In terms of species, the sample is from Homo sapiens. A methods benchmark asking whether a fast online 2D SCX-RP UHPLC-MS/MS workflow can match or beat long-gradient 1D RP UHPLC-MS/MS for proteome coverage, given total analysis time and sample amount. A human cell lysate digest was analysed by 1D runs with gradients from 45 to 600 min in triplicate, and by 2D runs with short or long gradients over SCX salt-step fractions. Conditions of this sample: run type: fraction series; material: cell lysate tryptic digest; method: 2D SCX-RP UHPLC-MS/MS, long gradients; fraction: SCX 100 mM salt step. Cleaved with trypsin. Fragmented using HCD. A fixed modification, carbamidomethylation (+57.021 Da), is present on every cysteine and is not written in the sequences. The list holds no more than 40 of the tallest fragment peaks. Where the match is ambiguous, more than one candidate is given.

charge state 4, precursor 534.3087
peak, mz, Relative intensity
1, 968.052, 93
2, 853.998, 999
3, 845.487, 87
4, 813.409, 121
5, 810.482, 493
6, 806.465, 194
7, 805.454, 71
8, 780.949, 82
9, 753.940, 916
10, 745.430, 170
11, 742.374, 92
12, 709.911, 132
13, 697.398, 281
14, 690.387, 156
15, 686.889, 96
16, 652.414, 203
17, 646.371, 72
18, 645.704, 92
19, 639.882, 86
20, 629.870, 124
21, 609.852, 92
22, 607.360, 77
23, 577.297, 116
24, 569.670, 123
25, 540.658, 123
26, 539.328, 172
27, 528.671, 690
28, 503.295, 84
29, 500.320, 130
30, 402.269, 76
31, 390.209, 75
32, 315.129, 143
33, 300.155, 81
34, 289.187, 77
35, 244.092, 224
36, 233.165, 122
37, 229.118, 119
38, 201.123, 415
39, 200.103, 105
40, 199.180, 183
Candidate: AGADLSLLDRLGNSVLHLAAK
Assignment confidence: high, 99%
Mods: none; Elemental formula: C93H160N28O29; Error: +7.1 ppm; Backbone bonds with an ion: 11 of 20; Organism: Homo sapiens
Marked peaks:
b3: 200.103
y2-17: 201.123
DL internal: 229.118
GAD internal: 244.092
y3: 289.187
ADL internal: 300.155
b4: 315.129
y4: 402.269
y5: 539.328
y15(3+): 540.658
y16(3+): 569.670
y17(3+): 607.360
y12(2+): 639.882
y18(3+): 645.704
y6: 652.414
y13(2+): 697.398
y14-17(2+): 745.430
y14(2+): 753.940
y15(2+): 810.482
y16-17(2+): 845.487
y16(2+): 853.998
y18(2+): 968.052